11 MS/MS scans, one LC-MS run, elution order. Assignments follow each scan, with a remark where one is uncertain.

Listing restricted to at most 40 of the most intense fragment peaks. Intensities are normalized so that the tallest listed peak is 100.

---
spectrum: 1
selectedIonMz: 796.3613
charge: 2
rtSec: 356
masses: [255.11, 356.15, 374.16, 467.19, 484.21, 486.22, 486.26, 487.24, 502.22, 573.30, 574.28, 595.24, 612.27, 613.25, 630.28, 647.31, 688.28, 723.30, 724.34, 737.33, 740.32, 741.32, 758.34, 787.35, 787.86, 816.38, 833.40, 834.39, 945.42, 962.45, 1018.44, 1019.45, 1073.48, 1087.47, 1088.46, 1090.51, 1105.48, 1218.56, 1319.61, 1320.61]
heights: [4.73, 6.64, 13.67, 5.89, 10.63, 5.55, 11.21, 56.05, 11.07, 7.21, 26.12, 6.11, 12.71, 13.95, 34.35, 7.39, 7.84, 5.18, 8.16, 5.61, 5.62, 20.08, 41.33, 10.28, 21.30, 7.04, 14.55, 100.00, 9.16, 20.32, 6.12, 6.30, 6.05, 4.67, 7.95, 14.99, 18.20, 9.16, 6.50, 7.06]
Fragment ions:
b(3)-H2O+: 255.11
b(4)-H2O+: 356.15
b(4)+: 374.16
b(5)-H2O+: 484.21
y(4)+: 487.24
b(5)+: 502.22
y(5)+: 574.28
b(6)-H2O+: 612.27
b(6)-NH3+: 613.25
b(6)+: 630.28
y(12)++: 724.34
y(6)+: 737.33
b(7)-H2O+: 740.32
b(7)+: 758.34
parent-H2O++: 787.35
parent-NH3++: 787.86
y(7)-H2O+: 816.38
y(7)+: 834.39
y(8)-NH3+: 945.42
y(8)+: 962.45
b(9)+: 1018.44
b(9)+ M+1: 1019.45
y(9)-NH3+: 1073.48
b(10)-H2O+: 1087.47
b(10)-NH3+: 1088.46
y(9)+: 1090.51
b(10)+: 1105.48
y(10)+: 1218.56
y(11)+: 1319.61
y(11)+ M+1: 1320.61
Top candidate: GSQTQQQPYSPQN[+0.9840]K
Estimated confidence: leaning
Other candidates: GSQTQQQPYSPQ[+0.9840]NK (doubtful)
The doubt is over which residue is modified.
Observed mass: 1590.708 Da

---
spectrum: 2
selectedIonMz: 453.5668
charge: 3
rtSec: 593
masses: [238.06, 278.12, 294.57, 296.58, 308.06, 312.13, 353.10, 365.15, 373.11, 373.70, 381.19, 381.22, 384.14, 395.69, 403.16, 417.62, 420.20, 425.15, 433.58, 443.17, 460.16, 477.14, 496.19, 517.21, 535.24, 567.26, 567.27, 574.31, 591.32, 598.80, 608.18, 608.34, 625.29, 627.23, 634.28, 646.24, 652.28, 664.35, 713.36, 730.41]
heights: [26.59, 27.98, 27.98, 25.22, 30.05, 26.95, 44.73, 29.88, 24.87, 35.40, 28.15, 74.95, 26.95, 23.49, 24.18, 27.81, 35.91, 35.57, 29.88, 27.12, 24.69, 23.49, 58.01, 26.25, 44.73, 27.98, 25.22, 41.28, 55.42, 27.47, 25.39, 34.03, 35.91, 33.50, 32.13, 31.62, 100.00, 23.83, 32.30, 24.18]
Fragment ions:
b(3)-H2O+: 278.12
b(4)+: 365.15
y(3)+: 381.22
internal HSS[-18.0106]M: 425.15
b(5)+: 496.19
y(5)-NH3+: 591.32
y(5)+: 608.34
b(7)+: 652.28
Top candidate: AHSS[-18.0106]MVGVNLPHK
Estimated confidence: tentative
Other candidates: AHS[-18.0106]SMVGVNLPHK (tentative)
The doubt is over which residue is modified.
Observed mass: 1357.679 Da

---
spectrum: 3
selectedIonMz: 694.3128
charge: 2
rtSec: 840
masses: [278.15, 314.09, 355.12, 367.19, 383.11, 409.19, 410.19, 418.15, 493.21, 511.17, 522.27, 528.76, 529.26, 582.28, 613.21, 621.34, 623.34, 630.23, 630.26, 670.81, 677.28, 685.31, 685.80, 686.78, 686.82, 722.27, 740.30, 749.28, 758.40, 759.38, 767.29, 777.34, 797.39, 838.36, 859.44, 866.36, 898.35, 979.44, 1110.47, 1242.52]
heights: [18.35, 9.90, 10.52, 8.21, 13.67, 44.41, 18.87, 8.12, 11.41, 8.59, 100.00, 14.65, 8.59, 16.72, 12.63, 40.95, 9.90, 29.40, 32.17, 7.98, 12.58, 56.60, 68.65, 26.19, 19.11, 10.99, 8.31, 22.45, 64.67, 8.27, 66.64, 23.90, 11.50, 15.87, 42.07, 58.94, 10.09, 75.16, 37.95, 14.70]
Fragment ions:
y(2)+: 278.15
b(3)+: 314.09
b(4)-H2O+: 383.11
y(3)+: 409.19
internal DSSQ: 418.15
b(5)-H2O+: 511.17
y(4)+: 522.27
y(9)-H2O++: 528.76
y(9)-NH3++: 529.26
b(6)-NH3+: 613.21
y(5)+: 621.34
b(6)+: 630.23
parent-H2O++: 685.31
parent-NH3++: 685.80
b(7)-H2O+: 749.28
y(6)+: 758.40
b(7)+: 767.29
a(8)+: 838.36
y(7)+: 859.44
b(8)+: 866.36
b(9)+: 979.44
b(10)+: 1110.47
Top candidate: [-18.0106]-EDSSQTHVLMMK
Estimated confidence: tentative
Observed mass: 1386.611 Da

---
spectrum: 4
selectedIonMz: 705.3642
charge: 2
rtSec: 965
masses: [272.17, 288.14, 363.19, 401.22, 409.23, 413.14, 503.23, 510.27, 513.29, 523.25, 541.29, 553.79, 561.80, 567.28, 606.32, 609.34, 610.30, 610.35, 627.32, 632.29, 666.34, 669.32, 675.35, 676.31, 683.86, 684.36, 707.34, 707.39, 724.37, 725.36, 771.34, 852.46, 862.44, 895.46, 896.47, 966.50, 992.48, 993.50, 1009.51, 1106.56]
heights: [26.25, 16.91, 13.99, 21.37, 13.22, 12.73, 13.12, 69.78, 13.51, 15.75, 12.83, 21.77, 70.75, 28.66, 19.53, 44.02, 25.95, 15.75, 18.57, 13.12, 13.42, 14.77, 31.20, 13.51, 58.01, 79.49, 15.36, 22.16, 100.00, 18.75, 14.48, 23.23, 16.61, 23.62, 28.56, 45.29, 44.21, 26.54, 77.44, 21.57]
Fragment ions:
y(2)+: 272.17
b(3)+: 288.14
b(4)+: 401.22
y(3)+: 409.23
y(4)+: 510.27
y(9)++: 561.80
y(5)+: 609.34
y(10)++: 627.32
b(6)-NH3+: 669.32
y(6)-NH3+: 707.34
y(6)+: 724.37
y(7)+: 895.46
y(8)-NH3+: 992.48
y(8)+: 1009.51
Top candidate: GVMINK[+43.0058]DVTHPR
Estimated confidence: fairly confident
Monoisotopic mass: 1408.7245 Da
Mass error: -7.6 ppm
Bonds covered: 9 of 11
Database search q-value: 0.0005
Observed mass: 1408.714 Da

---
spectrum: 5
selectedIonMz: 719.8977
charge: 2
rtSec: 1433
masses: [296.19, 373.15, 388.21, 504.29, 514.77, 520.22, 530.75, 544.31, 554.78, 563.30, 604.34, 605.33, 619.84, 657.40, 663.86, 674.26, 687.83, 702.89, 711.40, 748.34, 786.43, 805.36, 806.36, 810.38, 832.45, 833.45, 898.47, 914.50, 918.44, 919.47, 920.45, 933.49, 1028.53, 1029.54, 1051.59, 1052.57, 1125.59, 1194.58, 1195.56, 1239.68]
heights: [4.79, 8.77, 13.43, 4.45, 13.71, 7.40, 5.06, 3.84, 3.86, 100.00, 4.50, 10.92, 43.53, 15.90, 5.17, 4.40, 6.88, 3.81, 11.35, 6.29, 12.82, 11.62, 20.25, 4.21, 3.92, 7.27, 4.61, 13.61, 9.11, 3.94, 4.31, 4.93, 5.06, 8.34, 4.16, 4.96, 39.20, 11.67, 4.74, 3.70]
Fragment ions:
b(3)-H2O+: 296.19
y(4)+: 388.21
y(9)++: 514.77
y(5)+: 544.31
y(10)-NH3++: 554.78
y(10)++: 563.30
y(11)++: 619.84
y(6)+: 657.40
y(7)+: 786.43
y(8)+: 914.50
y(9)+: 1028.53
y(10)+: 1125.59
Top candidate: LSLPNQELRPGSK
Estimated confidence: confident
Monoisotopic mass: 1437.7940 Da
Mass error: -9.1 ppm
Bonds covered: 8 of 12
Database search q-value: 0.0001
Observed mass: 1437.781 Da

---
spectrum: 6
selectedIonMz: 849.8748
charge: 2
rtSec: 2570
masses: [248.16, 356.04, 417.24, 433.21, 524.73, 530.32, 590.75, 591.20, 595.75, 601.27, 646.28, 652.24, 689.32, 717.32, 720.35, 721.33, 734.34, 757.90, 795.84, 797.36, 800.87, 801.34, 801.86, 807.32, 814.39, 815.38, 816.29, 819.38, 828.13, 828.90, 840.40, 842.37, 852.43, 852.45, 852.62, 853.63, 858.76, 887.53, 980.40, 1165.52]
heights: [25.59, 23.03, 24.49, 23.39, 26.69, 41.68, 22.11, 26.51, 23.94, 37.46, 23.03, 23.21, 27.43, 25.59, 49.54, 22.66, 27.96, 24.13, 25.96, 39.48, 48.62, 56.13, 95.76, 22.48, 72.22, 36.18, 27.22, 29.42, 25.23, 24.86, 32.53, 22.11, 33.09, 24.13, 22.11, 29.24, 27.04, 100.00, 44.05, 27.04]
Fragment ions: no ion series assigned
Top candidate: not identified
Observed mass: 1697.735 Da

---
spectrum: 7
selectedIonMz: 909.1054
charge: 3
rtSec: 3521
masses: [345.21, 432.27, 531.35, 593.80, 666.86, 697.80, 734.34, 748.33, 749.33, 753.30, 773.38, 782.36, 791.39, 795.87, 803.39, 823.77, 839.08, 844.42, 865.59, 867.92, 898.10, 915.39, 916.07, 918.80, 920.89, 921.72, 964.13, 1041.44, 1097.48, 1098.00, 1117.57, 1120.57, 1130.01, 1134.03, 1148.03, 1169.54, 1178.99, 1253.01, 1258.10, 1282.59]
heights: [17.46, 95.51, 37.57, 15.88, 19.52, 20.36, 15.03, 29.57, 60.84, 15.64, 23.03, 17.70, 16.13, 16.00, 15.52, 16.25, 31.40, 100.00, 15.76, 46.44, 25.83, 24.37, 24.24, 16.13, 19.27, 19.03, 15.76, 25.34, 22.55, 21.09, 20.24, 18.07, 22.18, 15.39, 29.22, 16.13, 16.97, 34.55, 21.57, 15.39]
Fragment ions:
y(4)+: 432.27
y(5)+: 531.35
b(11)++: 697.80
b(12)++: 748.33
b(6)+: 773.38
b(13)-H2O++: 795.87
b(7)+: 844.42
y(15)++: 867.92
b(17)++: 1041.44
b(18)++: 1098.00
y(10)+: 1117.57
Top candidate: RENYPLAFQC[+57.0215]DTLDN[+0.9840]NEIVATIK
Estimated confidence: doubtful
Other candidates: RENYPLAFQC[+57.0215]DTLDNNEIVATIK as its M+1 isotope (doubtful); RENYPLAFQC[+57.0215]DTLDNN[+0.9840]EIVATIK (doubtful)
Observed mass: 2724.294 Da

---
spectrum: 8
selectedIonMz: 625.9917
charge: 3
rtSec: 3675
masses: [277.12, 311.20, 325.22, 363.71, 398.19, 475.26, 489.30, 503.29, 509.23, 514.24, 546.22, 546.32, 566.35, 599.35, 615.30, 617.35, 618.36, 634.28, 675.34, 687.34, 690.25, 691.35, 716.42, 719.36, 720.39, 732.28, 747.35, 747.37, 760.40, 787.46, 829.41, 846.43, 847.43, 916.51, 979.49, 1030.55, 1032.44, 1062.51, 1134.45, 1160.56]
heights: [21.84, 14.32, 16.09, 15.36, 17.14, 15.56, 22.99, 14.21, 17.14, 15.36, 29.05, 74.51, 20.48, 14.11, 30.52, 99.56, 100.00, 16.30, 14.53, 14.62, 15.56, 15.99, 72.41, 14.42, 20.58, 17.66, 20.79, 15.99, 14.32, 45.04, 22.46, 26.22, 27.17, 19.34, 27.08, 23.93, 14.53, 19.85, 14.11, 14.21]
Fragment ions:
b(4)+: 475.26
y(5)+: 489.30
y(6)+: 546.32
y(7)-H2O+: 599.35
b(6)-H2O+: 615.30
y(7)+: 617.35
y(8)+: 716.42
a(7)+: 719.36
b(7)+: 747.37
y(9)+: 787.46
b(8)-NH3+: 829.41
b(8)+: 846.43
b(8)+ M+1: 847.43
y(11)+: 1030.55
b(11)+: 1160.56
Top candidate: IVFDSANVDQAVAGALASK
Estimated confidence: fairly confident
Monoisotopic mass: 1874.9738 Da
Mass error: -10.9 ppm
Bonds covered: 8 of 18
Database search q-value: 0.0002
Observed mass: 1874.953 Da

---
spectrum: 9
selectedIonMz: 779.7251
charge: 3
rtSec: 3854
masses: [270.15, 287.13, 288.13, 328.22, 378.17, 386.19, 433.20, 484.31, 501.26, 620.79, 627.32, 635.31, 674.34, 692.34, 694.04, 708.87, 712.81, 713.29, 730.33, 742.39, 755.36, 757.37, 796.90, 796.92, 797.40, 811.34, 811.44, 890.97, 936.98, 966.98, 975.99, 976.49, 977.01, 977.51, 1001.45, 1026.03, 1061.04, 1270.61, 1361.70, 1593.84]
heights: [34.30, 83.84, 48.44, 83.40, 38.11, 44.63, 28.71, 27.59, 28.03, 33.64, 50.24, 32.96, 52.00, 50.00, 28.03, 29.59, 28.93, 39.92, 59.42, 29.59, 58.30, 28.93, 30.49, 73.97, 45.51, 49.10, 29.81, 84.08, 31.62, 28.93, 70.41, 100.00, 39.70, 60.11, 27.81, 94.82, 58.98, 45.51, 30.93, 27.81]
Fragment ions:
b(3)+: 287.13
y(11)++: 635.31
y(7)+: 755.36
y(14)++: 796.92
y(18)-H2O++: 966.98
y(18)++: 975.99
y(18)++ M+1: 976.49
y(20)++: 1061.04
Top candidate: SQAVGDSVPLIWSQLEHADVGK as its M+1 isotope
Estimated confidence: fairly confident
Monoisotopic mass: 2335.1808 Da
Bonds covered: 6 of 21
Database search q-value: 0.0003
Observed mass: 2336.153 Da (M+1 peak)

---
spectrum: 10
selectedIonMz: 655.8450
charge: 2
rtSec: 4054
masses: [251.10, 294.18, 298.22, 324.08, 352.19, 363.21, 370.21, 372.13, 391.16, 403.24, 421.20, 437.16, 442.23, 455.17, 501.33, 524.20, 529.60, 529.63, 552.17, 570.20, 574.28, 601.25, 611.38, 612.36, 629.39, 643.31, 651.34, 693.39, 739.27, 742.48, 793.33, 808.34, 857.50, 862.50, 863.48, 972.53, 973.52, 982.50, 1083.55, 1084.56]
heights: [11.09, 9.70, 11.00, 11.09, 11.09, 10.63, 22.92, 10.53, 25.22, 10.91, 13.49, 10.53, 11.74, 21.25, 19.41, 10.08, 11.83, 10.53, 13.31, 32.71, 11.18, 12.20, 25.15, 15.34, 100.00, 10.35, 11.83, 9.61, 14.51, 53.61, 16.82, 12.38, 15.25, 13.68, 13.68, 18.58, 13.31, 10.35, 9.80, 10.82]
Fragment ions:
internal IQQ: 370.21
b(4)-NH3+: 437.16
internal E[-18.0106]DDI: 455.17
y(4)+: 501.33
y(5)-NH3+: 612.36
y(5)+: 629.39
y(6)+: 742.48
b(7)-NH3+: 793.33
y(7)+: 857.50
y(8)+: 972.53
y(9)+: 1083.55
y(9)+ M+1: 1084.56
Top candidate: QVE[-18.0106]DDIQQLLK
Estimated confidence: leaning
Other candidates: QVED[-18.0106]DIQQLLK (doubtful)
The doubt is over which residue is modified.
Observed mass: 1309.675 Da

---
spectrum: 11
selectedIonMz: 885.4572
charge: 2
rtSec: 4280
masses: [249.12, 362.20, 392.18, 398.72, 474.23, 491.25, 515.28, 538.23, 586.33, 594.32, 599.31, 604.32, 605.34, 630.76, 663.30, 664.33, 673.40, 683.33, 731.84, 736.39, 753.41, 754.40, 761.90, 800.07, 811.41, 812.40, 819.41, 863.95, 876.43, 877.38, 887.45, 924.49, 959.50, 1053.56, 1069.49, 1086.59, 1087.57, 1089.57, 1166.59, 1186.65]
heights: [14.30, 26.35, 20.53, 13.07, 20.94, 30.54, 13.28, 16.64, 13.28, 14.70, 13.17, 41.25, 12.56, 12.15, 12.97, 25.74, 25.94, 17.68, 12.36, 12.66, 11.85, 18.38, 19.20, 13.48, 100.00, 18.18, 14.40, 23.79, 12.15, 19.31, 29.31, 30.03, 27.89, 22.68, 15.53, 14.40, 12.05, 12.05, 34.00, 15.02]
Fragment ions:
b(2)+: 249.12
b(3)+: 362.20
y(3)+: 392.18
b(4)+: 491.25
b(5)+: 604.32
y(5)+: 664.33
y(6)+: 811.41
b(13)++: 812.40
y(7)+: 924.49
b(8)+: 959.50
y(9)+: 1166.59
Top candidate: TFIEINQIFTK[+43.0058]MNK
Estimated confidence: fairly confident
Monoisotopic mass: 1768.9182 Da
Mass error: -10.4 ppm
Bonds covered: 9 of 13
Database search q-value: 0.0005
Observed mass: 1768.900 Da

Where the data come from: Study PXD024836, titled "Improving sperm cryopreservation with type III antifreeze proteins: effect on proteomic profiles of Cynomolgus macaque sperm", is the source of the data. The sample: organism: Macaca fascicularis; material: sperm. Peptides were generated by digestion with trypsin. The spectra were recorded on timsTOF Pro.